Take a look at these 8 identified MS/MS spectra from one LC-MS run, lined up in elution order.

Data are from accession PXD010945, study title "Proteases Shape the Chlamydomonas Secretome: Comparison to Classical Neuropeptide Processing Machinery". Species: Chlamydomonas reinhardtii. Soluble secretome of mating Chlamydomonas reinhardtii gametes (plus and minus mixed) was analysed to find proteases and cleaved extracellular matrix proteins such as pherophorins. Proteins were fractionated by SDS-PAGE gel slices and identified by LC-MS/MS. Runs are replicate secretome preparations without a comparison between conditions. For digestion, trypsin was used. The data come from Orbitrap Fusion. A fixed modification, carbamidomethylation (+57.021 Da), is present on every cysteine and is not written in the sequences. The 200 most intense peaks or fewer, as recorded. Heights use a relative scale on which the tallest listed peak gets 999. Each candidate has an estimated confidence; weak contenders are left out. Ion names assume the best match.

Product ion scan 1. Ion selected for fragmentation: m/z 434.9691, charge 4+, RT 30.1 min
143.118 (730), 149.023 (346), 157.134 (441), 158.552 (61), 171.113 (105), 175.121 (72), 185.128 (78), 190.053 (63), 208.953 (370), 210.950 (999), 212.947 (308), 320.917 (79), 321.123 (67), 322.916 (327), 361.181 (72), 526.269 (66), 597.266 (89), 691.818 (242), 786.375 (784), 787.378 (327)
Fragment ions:
143.118  a2
171.113  b2
175.121  y1
361.181  y3
526.269  y9^2
691.818  y12^2
786.375  y7
787.378  y7 iso1
Peptide: AVALSEDHKPAQEGER
How sure: probable

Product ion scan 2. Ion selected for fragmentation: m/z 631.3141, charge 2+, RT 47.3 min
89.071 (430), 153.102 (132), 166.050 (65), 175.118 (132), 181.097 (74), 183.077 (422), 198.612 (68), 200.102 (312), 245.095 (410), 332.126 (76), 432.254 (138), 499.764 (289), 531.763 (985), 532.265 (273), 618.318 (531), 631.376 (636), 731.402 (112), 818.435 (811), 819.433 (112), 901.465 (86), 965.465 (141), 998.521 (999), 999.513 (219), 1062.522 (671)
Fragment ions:
175.118  y1
183.077  b2-NH3
200.102  b2
245.095  int PM[Oxidation]
332.126  int PM[Oxidation]S
432.254  y4
499.764  y10-CH4SO^2
531.763  y10^2
532.265  y10^2 iso1
618.318  y6
731.402  y7
818.435  y8
819.433  y8 iso1
901.465  y9-CH4SO
965.465  y9
998.521  y10-CH4SO
1062.522  y10
Peptide: AQPM[Oxidation]SLGEAVSR
How sure: confident

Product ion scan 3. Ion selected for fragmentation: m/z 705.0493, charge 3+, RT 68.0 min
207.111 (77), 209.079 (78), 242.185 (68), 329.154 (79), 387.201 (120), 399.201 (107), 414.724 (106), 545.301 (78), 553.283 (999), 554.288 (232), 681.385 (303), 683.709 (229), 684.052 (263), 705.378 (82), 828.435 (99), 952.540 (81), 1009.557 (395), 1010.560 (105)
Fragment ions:
242.185  int IK
414.724  b7^2
553.283  y5
554.288  y5 iso1
681.385  y6
828.435  b7
952.540  y9
1009.557  y10
1010.560  y10 iso1
Peptide: LNRPSLM[Oxidation]IYGGTIKPGHSR
How sure: probable

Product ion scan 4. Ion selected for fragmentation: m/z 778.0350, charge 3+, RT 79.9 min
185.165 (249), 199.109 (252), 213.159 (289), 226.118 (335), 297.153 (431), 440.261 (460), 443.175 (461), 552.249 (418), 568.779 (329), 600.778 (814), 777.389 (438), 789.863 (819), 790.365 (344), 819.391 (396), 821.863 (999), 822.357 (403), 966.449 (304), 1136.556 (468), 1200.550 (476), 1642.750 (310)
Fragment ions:
185.165  int LV-CO
199.109  int PT
213.159  int LV
226.118  b3-H2O
297.153  b4-H2O
440.261  y4
443.175  int PTED
552.249  y9^2
568.779  y10-CH4SO^2
600.778  y10^2
789.863  y14-CH4SO^2
790.365  y14-CH4SO^2 iso1
819.391  y7
821.863  y14^2
966.449  y8
1136.556  y10-CH4SO
1200.550  y10
Peptide: GVSAYLVPTEDPHM[Oxidation]SEYPPAR
How sure: probable

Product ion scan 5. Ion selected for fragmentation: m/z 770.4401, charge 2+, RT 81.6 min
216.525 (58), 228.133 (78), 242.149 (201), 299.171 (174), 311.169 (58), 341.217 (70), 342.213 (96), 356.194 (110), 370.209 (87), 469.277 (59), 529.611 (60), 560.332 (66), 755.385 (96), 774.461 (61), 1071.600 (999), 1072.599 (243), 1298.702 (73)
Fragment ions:
228.133  int GAV
242.149  b2
299.171  b3
342.213  a4
356.194  int QGAV
370.209  b4
469.277  b5
560.332  y6
774.461  y8
1071.600  y11
1072.599  y11 iso1
1298.702  y14
Peptide: LQGAVPAETISGVVAK
How sure: probable

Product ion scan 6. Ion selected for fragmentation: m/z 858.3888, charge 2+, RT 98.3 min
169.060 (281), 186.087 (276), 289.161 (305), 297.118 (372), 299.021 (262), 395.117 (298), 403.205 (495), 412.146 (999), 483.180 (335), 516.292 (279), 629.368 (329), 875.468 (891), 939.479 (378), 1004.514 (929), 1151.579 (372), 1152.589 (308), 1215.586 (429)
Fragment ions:
169.060  b2-H2O
186.087  int GQ
289.161  y3
297.118  b3-H2O
403.205  y4
412.146  b4-H2O
483.180  b5-H2O
516.292  y5
629.368  y6
875.468  y8-CH4SO
939.479  y8
1004.514  y9-CH4SO
1151.579  y10-CH4SO
1152.589  y10-CH4SO iso1
1215.586  y10
Peptide: EGQDAFEYM[Oxidation]LLNGGR
How sure: probable

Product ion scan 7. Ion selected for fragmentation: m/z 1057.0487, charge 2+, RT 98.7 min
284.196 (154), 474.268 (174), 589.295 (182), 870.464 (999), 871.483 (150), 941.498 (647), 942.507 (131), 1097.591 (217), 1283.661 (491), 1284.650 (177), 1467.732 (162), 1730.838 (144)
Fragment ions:
284.196  b3
474.268  y4
589.295  y5
870.464  y8
941.498  y9
942.507  y9 iso1
1097.591  y11
1283.661  y13
1730.838  y17
Peptide: IGLVAQTM[Oxidation]GEGVAPAIDEAVR
How sure: probable

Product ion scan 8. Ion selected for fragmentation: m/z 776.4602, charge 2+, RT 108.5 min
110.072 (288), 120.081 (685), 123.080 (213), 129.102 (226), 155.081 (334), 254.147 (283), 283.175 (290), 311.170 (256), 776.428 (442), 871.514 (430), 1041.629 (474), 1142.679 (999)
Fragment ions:
129.102  a2
155.081  int GP
254.147  b3
283.175  a4
311.170  b4
871.514  y7
1041.629  y9
1142.679  y10
Peptide: VGPGVTAVLEIQQIK
How sure: probable